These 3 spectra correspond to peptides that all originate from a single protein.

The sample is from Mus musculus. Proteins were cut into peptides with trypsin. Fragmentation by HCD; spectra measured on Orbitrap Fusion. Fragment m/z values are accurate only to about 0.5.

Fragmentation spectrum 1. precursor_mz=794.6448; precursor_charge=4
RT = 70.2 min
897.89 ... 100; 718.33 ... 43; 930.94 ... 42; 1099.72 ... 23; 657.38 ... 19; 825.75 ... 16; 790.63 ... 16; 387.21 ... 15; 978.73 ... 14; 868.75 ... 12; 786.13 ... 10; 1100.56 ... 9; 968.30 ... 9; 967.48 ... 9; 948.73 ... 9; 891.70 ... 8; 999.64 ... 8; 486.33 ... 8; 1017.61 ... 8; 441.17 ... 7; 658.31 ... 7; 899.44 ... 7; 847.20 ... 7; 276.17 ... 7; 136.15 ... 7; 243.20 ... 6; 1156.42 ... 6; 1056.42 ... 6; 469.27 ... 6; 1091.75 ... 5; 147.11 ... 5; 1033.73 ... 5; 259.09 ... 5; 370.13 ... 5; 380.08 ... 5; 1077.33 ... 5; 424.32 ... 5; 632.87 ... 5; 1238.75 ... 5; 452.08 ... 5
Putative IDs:
1. SGNQVSEYISNTFLDKQHEVEIPSPTQK, 0.99
What each peak is: 136.15 Y immonium; 147.11 y1; 259.09 b3; 370.13 b4-17; 387.21 b4; 469.27 b5-17; 486.33 b5; 657.38 y6; 658.31 y6 13C; 790.63 precursor-18^4; 825.75 y21^3; 868.75 y22^3; 897.89 y23^3; 899.44 y8; 930.94 y24^3; 948.73 y16^2; 978.73 b9; 1056.42 y18^2; 1099.72 y19^2; 1156.42 y20^2

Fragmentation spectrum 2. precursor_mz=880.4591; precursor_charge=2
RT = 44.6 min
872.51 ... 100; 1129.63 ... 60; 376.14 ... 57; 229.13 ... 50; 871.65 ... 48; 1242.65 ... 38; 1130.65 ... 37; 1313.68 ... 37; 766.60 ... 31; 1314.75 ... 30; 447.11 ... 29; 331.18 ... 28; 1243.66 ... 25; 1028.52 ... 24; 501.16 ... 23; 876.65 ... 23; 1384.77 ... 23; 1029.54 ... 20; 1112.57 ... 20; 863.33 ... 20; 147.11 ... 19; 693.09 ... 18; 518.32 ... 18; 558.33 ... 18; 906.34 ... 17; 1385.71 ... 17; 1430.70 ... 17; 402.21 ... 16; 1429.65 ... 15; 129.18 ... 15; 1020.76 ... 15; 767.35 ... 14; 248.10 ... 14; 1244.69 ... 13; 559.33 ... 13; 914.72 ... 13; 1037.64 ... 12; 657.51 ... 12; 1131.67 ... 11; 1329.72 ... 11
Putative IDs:
1. NNFAALTNLQDRAPSK, 0.99
What each peak is: 129.18 y1-18; 147.11 y1; 229.13 b2; 331.18 y3; 376.14 b3; 402.21 y4; 447.11 b4; 501.16 b5-17; 518.32 b5; 558.33 y5; 657.51 y12^2; 693.09 y13^2; 766.60 y14^2; 871.65 precursor-18^2; 1028.52 y9; 1112.57 y10-17; 1129.63 y10; 1130.65 y10 13C; 1242.65 y11; 1243.66 y11 13C; 1313.68 y12; 1314.75 y12 13C; 1384.77 y13; 1385.71 y13 13C; 1429.65 b13; 1430.70 b13 13C

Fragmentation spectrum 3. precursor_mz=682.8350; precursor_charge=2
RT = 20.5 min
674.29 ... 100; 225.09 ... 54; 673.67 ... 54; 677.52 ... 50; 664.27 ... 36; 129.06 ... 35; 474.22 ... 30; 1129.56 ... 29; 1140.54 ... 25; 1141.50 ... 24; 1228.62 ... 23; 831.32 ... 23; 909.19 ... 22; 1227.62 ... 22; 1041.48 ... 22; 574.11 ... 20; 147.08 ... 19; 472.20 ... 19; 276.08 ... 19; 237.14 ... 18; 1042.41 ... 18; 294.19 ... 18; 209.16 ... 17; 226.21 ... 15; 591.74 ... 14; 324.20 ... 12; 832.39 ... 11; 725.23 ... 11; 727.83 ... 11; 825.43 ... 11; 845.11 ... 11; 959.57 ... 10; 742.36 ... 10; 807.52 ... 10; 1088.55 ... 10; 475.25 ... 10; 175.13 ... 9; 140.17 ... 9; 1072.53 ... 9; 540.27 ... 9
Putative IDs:
1. HSVSEMASNKFK, 0.99
What each peak is: 129.06 y1-18; 147.08 y1; 225.09 b2; 276.08 y2-18; 294.19 y2; 324.20 b3; 472.20 b9^2; 540.27 b5; 674.29 precursor-18^2; 742.36 b7; 825.43 y7; 1041.48 y9; 1042.41 y9 13C; 1140.54 y10; 1227.62 y11

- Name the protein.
  3',5'-cyclic-AMP phosphodiesterase 4D (Pde4d, Q01063).

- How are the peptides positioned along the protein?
  NNFAALTNLQDRAPSK (177-192), HSVSEMASNKFK (237-248), SGNQVSEYISNTFLDKQHEVEIPSPTQK (264-291).

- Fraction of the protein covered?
  Covered residues: 56/747 (7%).